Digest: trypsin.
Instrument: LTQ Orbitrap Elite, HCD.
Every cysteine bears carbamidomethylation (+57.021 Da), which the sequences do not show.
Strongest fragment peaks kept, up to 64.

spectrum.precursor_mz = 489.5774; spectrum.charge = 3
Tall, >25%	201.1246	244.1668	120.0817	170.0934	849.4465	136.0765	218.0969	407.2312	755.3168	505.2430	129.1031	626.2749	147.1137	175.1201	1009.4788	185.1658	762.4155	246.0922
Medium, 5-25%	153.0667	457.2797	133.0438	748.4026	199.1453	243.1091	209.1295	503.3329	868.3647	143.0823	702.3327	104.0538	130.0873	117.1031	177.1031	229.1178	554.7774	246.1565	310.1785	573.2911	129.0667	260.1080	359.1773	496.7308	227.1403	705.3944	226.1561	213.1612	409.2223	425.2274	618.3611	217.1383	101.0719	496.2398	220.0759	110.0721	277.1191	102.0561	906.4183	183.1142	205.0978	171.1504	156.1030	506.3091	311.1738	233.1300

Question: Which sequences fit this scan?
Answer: NMIVCSGSDSLKR, secure

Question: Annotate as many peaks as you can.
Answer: 849.4465 [y8+], 218.0969 [a2+], 505.2430 [y9++], 175.1201 [y1+], 1009.4788 [y9+], 762.4155 [y7+], 246.0922 [b2+], 133.0438 [imm C(cam)], 503.3329 [y4+], 104.0538 [imm M], 554.7774 [y10++], 359.1773 [b3+], 496.7308 [y9-NH3++], 705.3944 [y6+], 425.2274 [y8++], 618.3611 [y5+], 496.2398 [y9-H2O++]

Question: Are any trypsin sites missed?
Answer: It contains 1, located after K12.

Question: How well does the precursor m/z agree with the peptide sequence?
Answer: The error is +5.9 ppm relative to the theoretical m/z of 489.5745.

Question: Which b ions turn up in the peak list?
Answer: b2 and b3.

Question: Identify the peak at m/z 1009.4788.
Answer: Assignment for m/z 1009.4788: y9+, i.e. the last 9 residues (CSGSDSLKR), charge 1+.